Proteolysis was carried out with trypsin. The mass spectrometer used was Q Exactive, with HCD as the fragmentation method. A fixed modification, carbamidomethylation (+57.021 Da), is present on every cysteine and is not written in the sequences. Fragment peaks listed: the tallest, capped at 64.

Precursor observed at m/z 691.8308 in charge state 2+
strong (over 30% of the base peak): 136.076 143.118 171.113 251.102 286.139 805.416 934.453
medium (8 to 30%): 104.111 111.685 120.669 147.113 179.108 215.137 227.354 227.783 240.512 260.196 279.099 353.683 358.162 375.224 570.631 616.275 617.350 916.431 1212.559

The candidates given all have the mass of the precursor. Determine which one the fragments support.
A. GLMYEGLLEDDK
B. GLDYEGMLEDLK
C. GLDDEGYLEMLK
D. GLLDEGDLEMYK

The peptide is GLDYEGMLEDLK (B).

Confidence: firm
Interpreted peaks: 136.08 Y immonium, 143.12 a2+, 147.11 y1+, 171.11 b2+, 251.10 int DY-CO, 260.20 y2+, 279.10 int DY, 286.14 b3+, 358.16 int LED, 375.22 y3+, 617.35 y5+, 805.42 y7+, 934.45 y8+, 1212.56 y10+